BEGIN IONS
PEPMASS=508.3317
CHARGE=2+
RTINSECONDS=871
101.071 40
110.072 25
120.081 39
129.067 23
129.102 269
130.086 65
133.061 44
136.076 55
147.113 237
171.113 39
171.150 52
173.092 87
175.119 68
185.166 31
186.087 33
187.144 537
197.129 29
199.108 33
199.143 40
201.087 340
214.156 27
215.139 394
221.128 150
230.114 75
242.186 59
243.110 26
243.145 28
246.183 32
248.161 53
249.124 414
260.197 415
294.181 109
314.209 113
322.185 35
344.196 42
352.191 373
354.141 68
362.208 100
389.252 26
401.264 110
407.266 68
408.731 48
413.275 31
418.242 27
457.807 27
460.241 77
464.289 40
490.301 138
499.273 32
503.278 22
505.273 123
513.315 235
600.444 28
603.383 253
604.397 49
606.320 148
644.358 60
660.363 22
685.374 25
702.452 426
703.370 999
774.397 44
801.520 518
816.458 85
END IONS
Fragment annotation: {"129.102": "y1-H2O", "130.086": "y1-NH3", "147.113": "y1", "187.144": "a2", "197.129": "b2-H2O", "215.139": "b2", "314.209": "b3", "344.196": "int(TNK)", "389.252": "y3", "401.264": "y7^2+", "413.275": "b4", "457.807": "y8^2+", "490.301": "y4", "603.383": "y5", "702.452": "y6", "801.520": "y7"}
Ranked matches: {"TLVVITNKK": "99%"}
PTMs: none; Molecular formula: C46H86N12O13; Theoretical neutral mass: 1014.6437 Da; Matched intensity: 39%; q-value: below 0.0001; Protein match: tRNA modification GTPase MnmE (mnmE, F0REK8); Organism: Cellulophaga lytica; Observed mass: 1014.649 Da; Stretches of unproven order: N7-K8
Likely also present: AEIPTSGSVR, 2+, precursor 508.77. Ions: y1 175.119, b2 201.087, y4 418.242, y5 505.273, y6 606.320, y7 703.370, y8 816.458

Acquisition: The study covers Cellulophaga lytica and Pseudosulfitobacter pseudonitzschiae. Sample conditions: material: cells from agar colonies; medium: RMAR agar (1.2% agar). The protease used was trypsin. Acquired on Orbitrap Exploris 480 with HCD.